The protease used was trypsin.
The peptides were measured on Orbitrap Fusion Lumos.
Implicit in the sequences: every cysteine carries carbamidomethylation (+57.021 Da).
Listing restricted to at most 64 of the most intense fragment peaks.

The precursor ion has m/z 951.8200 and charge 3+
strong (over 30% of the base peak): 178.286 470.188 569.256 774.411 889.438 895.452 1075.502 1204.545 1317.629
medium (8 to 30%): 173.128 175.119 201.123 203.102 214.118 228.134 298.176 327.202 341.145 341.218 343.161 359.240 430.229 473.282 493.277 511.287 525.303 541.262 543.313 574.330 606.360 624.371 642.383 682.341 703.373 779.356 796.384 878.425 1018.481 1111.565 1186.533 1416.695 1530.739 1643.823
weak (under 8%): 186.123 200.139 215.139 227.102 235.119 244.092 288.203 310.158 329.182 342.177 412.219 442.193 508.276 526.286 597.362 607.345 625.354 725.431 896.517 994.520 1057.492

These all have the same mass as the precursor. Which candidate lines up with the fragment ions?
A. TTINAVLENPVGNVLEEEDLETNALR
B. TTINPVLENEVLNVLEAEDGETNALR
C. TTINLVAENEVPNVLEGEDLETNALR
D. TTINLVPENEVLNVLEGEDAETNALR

Candidate D: TTINLVPENEVLNVLEGEDAETNALR. Ion matches (b and y): 9 for A, 15 for B, 10 for C and 20 for D.

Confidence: firm
Annotated peaks: y1 = 175.119, internal-NV-CO = 186.123, internal-IN-CO = 200.139, b2 = 203.102, internal-NV = 214.118, internal-TI = 215.139, internal-PE = 227.102, internal-IN = 228.134, internal-EN = 244.092, y2 = 288.203, b3-H2O = 298.176, internal-NLV = 327.202, internal-TIN = 329.182, internal-PEN = 341.145, internal-INL = 341.218, internal-NEV = 343.161, y3 = 359.240, b4-H2O = 412.219, b4 = 430.229, internal-PENE = 470.188, y4 = 473.282, b5-H2O = 525.303, b5-NH3 = 526.286, b5 = 543.313, internal-PENEV = 569.256, y5 = 574.330, b6-H2O = 624.371, b6-NH3 = 625.354, b6 = 642.383, internal-PENEVL = 682.341, y6 = 703.373, y7 = 774.411, y8 = 889.438, y9 = 1018.481, y10-H2O = 1057.492, y10 = 1075.502, b10 = 1111.565, y11-H2O = 1186.533, y11 = 1204.545, y12 = 1317.629, y13 = 1416.695, y14 = 1530.739, y15 = 1643.823